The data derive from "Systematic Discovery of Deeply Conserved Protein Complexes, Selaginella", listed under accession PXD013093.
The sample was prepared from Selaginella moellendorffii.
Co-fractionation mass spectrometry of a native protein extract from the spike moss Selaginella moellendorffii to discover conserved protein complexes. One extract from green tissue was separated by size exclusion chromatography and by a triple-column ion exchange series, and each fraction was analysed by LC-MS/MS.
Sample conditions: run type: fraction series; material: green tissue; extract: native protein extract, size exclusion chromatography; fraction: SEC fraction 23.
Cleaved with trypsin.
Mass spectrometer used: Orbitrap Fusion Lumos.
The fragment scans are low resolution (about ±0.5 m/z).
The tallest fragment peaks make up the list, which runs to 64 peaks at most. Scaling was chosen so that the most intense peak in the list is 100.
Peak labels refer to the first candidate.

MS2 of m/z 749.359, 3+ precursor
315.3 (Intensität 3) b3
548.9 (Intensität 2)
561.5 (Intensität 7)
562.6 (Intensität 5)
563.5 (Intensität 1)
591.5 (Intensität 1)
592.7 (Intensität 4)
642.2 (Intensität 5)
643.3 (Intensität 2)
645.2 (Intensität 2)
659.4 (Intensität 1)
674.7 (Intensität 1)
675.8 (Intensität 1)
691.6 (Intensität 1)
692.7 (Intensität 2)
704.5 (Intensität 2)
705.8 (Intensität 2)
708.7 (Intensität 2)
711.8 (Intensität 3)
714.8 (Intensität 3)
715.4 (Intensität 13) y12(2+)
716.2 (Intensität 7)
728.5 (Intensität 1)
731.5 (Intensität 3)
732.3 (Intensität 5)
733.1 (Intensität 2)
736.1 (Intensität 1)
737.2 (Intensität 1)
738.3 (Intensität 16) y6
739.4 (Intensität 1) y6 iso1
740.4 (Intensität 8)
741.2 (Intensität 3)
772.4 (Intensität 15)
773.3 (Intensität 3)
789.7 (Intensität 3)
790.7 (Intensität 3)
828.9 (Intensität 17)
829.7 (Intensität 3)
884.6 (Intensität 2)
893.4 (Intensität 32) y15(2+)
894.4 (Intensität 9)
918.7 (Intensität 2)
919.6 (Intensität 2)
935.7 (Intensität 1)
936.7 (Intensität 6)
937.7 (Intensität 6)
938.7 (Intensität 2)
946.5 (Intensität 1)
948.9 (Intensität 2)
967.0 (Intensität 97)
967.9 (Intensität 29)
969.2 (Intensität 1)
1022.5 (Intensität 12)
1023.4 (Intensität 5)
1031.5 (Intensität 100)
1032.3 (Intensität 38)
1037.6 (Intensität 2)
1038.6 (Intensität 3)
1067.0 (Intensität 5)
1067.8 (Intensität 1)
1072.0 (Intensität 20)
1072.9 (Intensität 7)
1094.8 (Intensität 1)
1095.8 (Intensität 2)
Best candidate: NAEFEIIFVSSDRDEEAFK
Est. probability: 0.99
Mods: none; Elemental formula: C100H148N24O35; Calculated mass: 2245.0539 Da; Matched intensity: 12%; Bonds covered: 4 of 18; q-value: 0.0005; Source protein: protein-disulfide reductase (SELMODRAFT_440252, D8RAI0); Protein positions: 408-426; Protein's organism: Selaginella moellendorffii; Order taken from the database: N1-E3, E5-I7, F8-R13, D14-K19